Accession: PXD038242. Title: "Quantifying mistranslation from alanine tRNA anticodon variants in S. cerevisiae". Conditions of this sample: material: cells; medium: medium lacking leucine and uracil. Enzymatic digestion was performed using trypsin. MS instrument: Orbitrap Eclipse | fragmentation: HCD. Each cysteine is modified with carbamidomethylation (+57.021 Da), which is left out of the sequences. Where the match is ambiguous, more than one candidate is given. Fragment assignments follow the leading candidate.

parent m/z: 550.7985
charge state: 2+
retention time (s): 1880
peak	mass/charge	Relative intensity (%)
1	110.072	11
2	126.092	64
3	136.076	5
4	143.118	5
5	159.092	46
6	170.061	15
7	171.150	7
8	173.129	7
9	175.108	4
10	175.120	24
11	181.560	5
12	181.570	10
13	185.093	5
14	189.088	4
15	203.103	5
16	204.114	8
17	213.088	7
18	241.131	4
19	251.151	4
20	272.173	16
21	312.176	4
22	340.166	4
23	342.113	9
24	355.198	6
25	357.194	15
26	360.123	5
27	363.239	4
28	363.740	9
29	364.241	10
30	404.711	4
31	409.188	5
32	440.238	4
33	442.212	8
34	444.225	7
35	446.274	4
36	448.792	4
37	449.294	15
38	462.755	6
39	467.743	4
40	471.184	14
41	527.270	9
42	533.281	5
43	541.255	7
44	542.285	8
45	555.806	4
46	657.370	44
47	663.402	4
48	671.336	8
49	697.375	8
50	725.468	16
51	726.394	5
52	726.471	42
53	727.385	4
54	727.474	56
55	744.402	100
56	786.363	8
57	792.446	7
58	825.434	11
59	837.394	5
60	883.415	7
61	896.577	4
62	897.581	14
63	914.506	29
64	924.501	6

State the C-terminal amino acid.
Arginine, symbol R.

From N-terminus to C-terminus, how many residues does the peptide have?
A total of 9 residues.

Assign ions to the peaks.
m/z 744.402: y7
m/z 126.092: imm(K(ac)-NH3)
m/z 159.092: imm(W)
m/z 657.370: y6
m/z 914.506: y8
m/z 175.120: y1
m/z 357.194: b2
m/z 542.285: prec-NH3 2+
m/z 444.225: b3
m/z 355.198: K(ac)SP internal
m/z 143.118: imm(K(ac))
m/z 726.394: y7-H2O
m/z 340.166: b2-NH3
m/z 446.274: y4

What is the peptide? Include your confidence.
WK(ac)SPNGTIR
Est. probability: 99%